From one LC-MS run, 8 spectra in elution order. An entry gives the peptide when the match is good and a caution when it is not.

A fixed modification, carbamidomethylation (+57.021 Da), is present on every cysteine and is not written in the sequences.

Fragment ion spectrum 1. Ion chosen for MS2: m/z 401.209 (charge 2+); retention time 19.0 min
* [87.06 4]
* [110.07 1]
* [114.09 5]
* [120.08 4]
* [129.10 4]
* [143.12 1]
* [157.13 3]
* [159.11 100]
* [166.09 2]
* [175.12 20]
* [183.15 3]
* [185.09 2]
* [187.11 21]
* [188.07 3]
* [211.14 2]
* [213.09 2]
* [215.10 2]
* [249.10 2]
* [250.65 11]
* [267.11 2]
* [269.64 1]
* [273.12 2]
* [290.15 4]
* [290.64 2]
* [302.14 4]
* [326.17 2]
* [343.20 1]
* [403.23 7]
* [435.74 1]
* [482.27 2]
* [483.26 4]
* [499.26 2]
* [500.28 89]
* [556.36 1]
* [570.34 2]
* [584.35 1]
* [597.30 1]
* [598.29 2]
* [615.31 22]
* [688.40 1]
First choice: SVDPLDR [high, 99%]
Fragment assignments:
* [87.06 4] (none)
* [110.07 1] (none)
* [114.09 5] (none)
* [120.08 4] (none)
* [129.10 4] (none)
* [143.12 1] (none)
* [157.13 3] (none)
* [159.11 100] (a2)
* [166.09 2] (none)
* [175.12 20] (y1)
* [183.15 3] (int. PL-CO)
* [185.09 2] (int. DP-CO)
* [187.11 21] (b2)
* [188.07 3] (none)
* [211.14 2] (int. PL)
* [213.09 2] (int. DP)
* [215.10 2] (int. VD)
* [249.10 2] (none)
* [250.65 11] (y4++)
* [267.11 2] (none)
* [269.64 1] (none)
* [273.12 2] (y2-NH3)
* [290.15 4] (y2)
* [290.64 2] (none)
* [302.14 4] (b3)
* [326.17 2] (int. DPL)
* [343.20 1] (none)
* [403.23 7] (y3)
* [435.74 1] (none)
* [482.27 2] (y4-H2O)
* [483.26 4] (y4-NH3)
* [499.26 2] (none)
* [500.28 89] (y4)
* [556.36 1] (none)
* [570.34 2] (none)
* [584.35 1] (none)
* [597.30 1] (y5-H2O)
* [598.29 2] (y5-NH3)
* [615.31 22] (y5)
* [688.40 1] (none)

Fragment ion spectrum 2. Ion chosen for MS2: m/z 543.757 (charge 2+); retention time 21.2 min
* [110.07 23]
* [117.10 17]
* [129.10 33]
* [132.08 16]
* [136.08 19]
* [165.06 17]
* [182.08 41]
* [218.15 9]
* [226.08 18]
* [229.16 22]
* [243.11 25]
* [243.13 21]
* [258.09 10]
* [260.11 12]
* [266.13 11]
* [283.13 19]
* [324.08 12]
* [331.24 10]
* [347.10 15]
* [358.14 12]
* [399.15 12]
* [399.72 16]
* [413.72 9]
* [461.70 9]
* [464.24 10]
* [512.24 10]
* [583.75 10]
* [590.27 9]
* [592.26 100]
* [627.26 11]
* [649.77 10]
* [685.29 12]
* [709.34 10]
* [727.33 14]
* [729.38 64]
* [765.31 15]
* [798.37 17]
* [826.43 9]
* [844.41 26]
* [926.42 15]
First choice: NQDPADDLKA [fairly high, 85%]
Fragment assignments:
* [110.07 23] (none)
* [117.10 17] (none)
* [129.10 33] (none)
* [132.08 16] (none)
* [136.08 19] (none)
* [165.06 17] (none)
* [182.08 41] (none)
* [218.15 9] (y2)
* [226.08 18] (b2-NH3)
* [229.16 22] (none)
* [243.11 25] (b2)
* [243.13 21] (none)
* [258.09 10] (none)
* [260.11 12] (none)
* [266.13 11] (none)
* [283.13 19] (none)
* [324.08 12] (none)
* [331.24 10] (y3)
* [347.10 15] (none)
* [358.14 12] (b3)
* [399.15 12] (int. DPAD)
* [399.72 16] (none)
* [413.72 9] (none)
* [461.70 9] (none)
* [464.24 10] (none)
* [512.24 10] (int. PADDL)
* [583.75 10] (none)
* [590.27 9] (none)
* [592.26 100] (none)
* [627.26 11] (none)
* [649.77 10] (none)
* [685.29 12] (none)
* [709.34 10] (none)
* [727.33 14] (none)
* [729.38 64] (y7)
* [765.31 15] (none)
* [798.37 17] (none)
* [826.43 9] (none)
* [844.41 26] (y8)
* [926.42 15] (none)

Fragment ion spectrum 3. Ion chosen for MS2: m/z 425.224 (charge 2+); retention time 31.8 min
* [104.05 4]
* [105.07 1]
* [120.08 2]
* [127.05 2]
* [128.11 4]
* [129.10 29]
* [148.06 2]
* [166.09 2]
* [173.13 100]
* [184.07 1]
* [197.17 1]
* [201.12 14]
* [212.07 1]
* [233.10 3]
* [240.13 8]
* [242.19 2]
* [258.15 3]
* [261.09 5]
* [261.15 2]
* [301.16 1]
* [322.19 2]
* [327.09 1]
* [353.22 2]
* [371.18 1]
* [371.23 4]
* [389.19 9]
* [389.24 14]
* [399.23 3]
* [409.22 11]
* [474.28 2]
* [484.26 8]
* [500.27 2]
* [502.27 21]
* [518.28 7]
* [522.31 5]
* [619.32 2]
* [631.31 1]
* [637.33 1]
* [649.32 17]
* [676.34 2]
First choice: SIMEKLE [high, 99%]
Fragment assignments:
* [104.05 4] (imm(M))
* [105.07 1] (none)
* [120.08 2] (none)
* [127.05 2] (none)
* [128.11 4] (none)
* [129.10 29] (none)
* [148.06 2] (y1)
* [166.09 2] (none)
* [173.13 100] (a2)
* [184.07 1] (none)
* [197.17 1] (none)
* [201.12 14] (b2)
* [212.07 1] (none)
* [233.10 3] (int. ME-CO)
* [240.13 8] (int. EK-H2O)
* [242.19 2] (int. KL)
* [258.15 3] (int. EK)
* [261.09 5] (int. ME)
* [261.15 2] (y2)
* [301.16 1] (none)
* [322.19 2] (none)
* [327.09 1] (none)
* [353.22 2] (none)
* [371.18 1] (int. MEK-H2O)
* [371.23 4] (y3-H2O)
* [389.19 9] (int. MEK)
* [389.24 14] (y3)
* [399.23 3] (none)
* [409.22 11] (none)
* [474.28 2] (none)
* [484.26 8] (none)
* [500.27 2] (y4-H2O)
* [502.27 21] (int. IMEK)
* [518.28 7] (y4)
* [522.31 5] (none)
* [619.32 2] (none)
* [631.31 1] (y5-H2O)
* [637.33 1] (none)
* [649.32 17] (y5)
* [676.34 2] (none)

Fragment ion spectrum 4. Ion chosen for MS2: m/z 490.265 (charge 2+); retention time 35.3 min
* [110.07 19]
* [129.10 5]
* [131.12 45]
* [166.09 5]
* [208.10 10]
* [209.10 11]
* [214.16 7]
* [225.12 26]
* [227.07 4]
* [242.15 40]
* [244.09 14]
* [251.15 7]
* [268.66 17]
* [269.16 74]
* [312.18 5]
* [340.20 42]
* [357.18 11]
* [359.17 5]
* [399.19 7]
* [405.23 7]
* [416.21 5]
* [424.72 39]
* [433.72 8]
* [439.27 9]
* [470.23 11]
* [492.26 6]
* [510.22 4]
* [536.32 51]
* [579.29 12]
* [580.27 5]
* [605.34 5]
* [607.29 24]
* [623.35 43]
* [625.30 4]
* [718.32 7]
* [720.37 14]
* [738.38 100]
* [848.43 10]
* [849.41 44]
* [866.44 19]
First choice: IQDSPVAHL [high, 99%]
Fragment assignments:
* [110.07 19] (imm(H))
* [129.10 5] (none)
* [131.12 45] (none)
* [166.09 5] (none)
* [208.10 10] (none)
* [209.10 11] (int. AH)
* [214.16 7] (a2)
* [225.12 26] (b2-NH3)
* [227.07 4] (none)
* [242.15 40] (b2)
* [244.09 14] (int. QD)
* [251.15 7] (y2-H2O)
* [268.66 17] (y5++)
* [269.16 74] (y2)
* [312.18 5] (y6++)
* [340.20 42] (y3)
* [357.18 11] (b3)
* [359.17 5] (none)
* [399.19 7] (int. DSPV)
* [405.23 7] (int. PVAH)
* [416.21 5] (b8-NH3++)
* [424.72 39] (b8++)
* [433.72 8] (y8++)
* [439.27 9] (y4)
* [470.23 11] (none)
* [492.26 6] (none)
* [510.22 4] (none)
* [536.32 51] (y5)
* [579.29 12] (none)
* [580.27 5] (none)
* [605.34 5] (y6-H2O)
* [607.29 24] (none)
* [623.35 43] (y6)
* [625.30 4] (none)
* [718.32 7] (none)
* [720.37 14] (y7-H2O)
* [738.38 100] (y7)
* [848.43 10] (b8)
* [849.41 44] (y8-NH3)
* [866.44 19] (y8)

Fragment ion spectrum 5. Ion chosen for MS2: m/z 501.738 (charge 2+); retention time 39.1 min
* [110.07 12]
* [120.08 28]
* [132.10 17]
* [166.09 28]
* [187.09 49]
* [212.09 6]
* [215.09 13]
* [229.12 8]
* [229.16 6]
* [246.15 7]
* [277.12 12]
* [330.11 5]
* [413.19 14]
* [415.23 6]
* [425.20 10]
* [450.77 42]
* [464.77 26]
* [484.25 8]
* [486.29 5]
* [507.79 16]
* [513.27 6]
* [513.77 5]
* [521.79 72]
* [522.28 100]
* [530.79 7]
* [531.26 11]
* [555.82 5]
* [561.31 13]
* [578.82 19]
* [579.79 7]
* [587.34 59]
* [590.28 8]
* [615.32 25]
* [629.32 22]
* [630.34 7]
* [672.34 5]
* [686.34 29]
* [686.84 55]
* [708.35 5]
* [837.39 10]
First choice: FQHPPTEF [low, 50%]
Fragment assignments:
* [110.07 12] (imm(H))
* [120.08 28] (imm(F))
* [132.10 17] (none)
* [166.09 28] (y1)
* [187.09 49] (none)
* [212.09 6] (none)
* [215.09 13] (none)
* [229.12 8] (none)
* [229.16 6] (none)
* [246.15 7] (none)
* [277.12 12] (y2-H2O)
* [330.11 5] (none)
* [413.19 14] (b3)
* [415.23 6] (none)
* [425.20 10] (none)
* [450.77 42] (none)
* [464.77 26] (none)
* [484.25 8] (none)
* [486.29 5] (none)
* [507.79 16] (none)
* [513.27 6] (none)
* [513.77 5] (none)
* [521.79 72] (none)
* [522.28 100] (none)
* [530.79 7] (none)
* [531.26 11] (none)
* [555.82 5] (none)
* [561.31 13] (none)
* [578.82 19] (none)
* [579.79 7] (none)
* [587.34 59] (none)
* [590.28 8] (y5)
* [615.32 25] (none)
* [629.32 22] (none)
* [630.34 7] (none)
* [672.34 5] (none)
* [686.34 29] (none)
* [686.84 55] (none)
* [708.35 5] (b6)
* [837.39 10] (b7)

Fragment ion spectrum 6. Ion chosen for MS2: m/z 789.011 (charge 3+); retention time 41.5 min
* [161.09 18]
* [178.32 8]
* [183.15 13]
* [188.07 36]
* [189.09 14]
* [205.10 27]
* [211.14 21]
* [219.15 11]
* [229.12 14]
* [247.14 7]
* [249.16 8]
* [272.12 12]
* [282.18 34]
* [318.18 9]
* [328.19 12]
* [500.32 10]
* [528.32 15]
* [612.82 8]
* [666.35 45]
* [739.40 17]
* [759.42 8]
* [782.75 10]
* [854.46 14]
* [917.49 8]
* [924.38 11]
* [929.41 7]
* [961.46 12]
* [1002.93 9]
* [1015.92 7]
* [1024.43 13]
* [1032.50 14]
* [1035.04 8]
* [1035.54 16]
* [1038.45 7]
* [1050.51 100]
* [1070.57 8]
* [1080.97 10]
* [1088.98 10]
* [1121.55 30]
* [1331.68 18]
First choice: TSTAM[+15.9949]AAQHGMDDDGTGQKQIW [medium, 80%] / TSTAMAAQHGM[+15.9949]DDDGTGQKQIW [very low, 10%]
Positional isomers that this scan does not fully resolve.
Fragment assignments for the leading candidate:
* [161.09 18] (a2)
* [178.32 8] (none)
* [183.15 13] (none)
* [188.07 36] (none)
* [189.09 14] (b2)
* [205.10 27] (y1)
* [211.14 21] (none)
* [219.15 11] (none)
* [229.12 14] (none)
* [247.14 7] (none)
* [249.16 8] (none)
* [272.12 12] (b3-H2O)
* [282.18 34] (none)
* [318.18 9] (y2)
* [328.19 12] (none)
* [500.32 10] (none)
* [528.32 15] (none)
* [612.82 8] (none)
* [666.35 45] (none)
* [739.40 17] (none)
* [759.42 8] (y6)
* [782.75 10] (none)
* [854.46 14] (none)
* [917.49 8] (y8)
* [924.38 11] (none)
* [929.41 7] (y17++)
* [961.46 12] (none)
* [1002.93 9] (y18++)
* [1015.92 7] (b20-NH3++)
* [1024.43 13] (b20++)
* [1032.50 14] (none)
* [1035.04 8] (none)
* [1035.54 16] (none)
* [1038.45 7] (y19++)
* [1050.51 100] (none)
* [1070.57 8] (none)
* [1080.97 10] (b21++)
* [1088.98 10] (y20++)
* [1121.55 30] (none)
* [1331.68 18] (none)

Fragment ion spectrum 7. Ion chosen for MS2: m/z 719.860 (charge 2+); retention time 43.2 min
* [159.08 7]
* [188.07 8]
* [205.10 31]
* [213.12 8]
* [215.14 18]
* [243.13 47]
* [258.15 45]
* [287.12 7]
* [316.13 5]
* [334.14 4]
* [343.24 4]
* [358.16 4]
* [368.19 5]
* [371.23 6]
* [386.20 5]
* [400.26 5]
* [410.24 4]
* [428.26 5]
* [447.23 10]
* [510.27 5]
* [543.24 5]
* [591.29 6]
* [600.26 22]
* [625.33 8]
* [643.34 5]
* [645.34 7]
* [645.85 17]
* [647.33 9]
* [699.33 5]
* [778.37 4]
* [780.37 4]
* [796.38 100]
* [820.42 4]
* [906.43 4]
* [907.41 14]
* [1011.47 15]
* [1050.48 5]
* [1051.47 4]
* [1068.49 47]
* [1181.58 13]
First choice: TGVLGSQPVGGQAHM [high, 99%]
Fragment assignments:
* [159.08 7] (b2)
* [188.07 8] (none)
* [205.10 31] (none)
* [213.12 8] (none)
* [215.14 18] (none)
* [243.13 47] (none)
* [258.15 45] (b3)
* [287.12 7] (y2)
* [316.13 5] (none)
* [334.14 4] (none)
* [343.24 4] (a4)
* [358.16 4] (y3)
* [368.19 5] (none)
* [371.23 6] (b4)
* [386.20 5] (int. LGSQ)
* [400.26 5] (none)
* [410.24 4] (b5-H2O)
* [428.26 5] (none)
* [447.23 10] (none)
* [510.27 5] (int. PVGGQA)
* [543.24 5] (y5)
* [591.29 6] (y12++)
* [600.26 22] (y6)
* [625.33 8] (b7-H2O)
* [643.34 5] (b7)
* [645.34 7] (none)
* [645.85 17] (none)
* [647.33 9] (none)
* [699.33 5] (y7)
* [778.37 4] (none)
* [780.37 4] (none)
* [796.38 100] (y8)
* [820.42 4] (none)
* [906.43 4] (none)
* [907.41 14] (y9-NH3)
* [1011.47 15] (y10)
* [1050.48 5] (y11-H2O)
* [1051.47 4] (y11-NH3)
* [1068.49 47] (y11)
* [1181.58 13] (y12)

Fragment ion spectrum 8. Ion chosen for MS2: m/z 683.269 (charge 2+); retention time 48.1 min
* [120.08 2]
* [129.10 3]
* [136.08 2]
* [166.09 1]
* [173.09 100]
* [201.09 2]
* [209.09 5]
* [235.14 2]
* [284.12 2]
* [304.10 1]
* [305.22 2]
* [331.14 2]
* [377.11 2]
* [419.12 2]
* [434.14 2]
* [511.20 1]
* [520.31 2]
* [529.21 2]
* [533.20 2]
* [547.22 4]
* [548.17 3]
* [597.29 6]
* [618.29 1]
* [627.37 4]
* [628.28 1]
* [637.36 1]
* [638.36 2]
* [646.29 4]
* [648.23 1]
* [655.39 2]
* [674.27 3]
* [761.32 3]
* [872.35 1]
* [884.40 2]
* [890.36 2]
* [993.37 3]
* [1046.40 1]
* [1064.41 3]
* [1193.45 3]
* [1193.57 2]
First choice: LGCTDVDECAEP [fairly high, 90%]
Fragment assignments:
* [120.08 2] (none)
* [129.10 3] (none)
* [136.08 2] (none)
* [166.09 1] (none)
* [173.09 100] (none)
* [201.09 2] (none)
* [209.09 5] (none)
* [235.14 2] (none)
* [284.12 2] (none)
* [304.10 1] (none)
* [305.22 2] (none)
* [331.14 2] (b3)
* [377.11 2] (none)
* [419.12 2] (none)
* [434.14 2] (none)
* [511.20 1] (none)
* [520.31 2] (none)
* [529.21 2] (b5-H2O)
* [533.20 2] (none)
* [547.22 4] (b5)
* [548.17 3] (none)
* [597.29 6] (none)
* [618.29 1] (a6)
* [627.37 4] (none)
* [628.28 1] (b6-H2O)
* [637.36 1] (none)
* [638.36 2] (none)
* [646.29 4] (b6)
* [648.23 1] (none)
* [655.39 2] (none)
* [674.27 3] (parent-H2O++)
* [761.32 3] (b7)
* [872.35 1] (b8-H2O)
* [884.40 2] (none)
* [890.36 2] (b8)
* [993.37 3] (none)
* [1046.40 1] (none)
* [1064.41 3] (none)
* [1193.45 3] (none)
* [1193.57 2] (none)

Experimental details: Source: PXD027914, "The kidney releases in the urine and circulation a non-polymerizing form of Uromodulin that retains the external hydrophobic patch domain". The analysed material came from Homo sapiens. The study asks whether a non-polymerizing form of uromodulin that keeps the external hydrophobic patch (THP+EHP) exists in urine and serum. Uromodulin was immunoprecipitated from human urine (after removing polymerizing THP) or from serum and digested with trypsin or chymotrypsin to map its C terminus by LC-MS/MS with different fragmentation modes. Recorded for this sample: method: Orbitrap Fusion Lumos, chymotrypsin digest, EThcD. The enzyme used for digestion was chymotrypsin. Fragmentation used: HCD.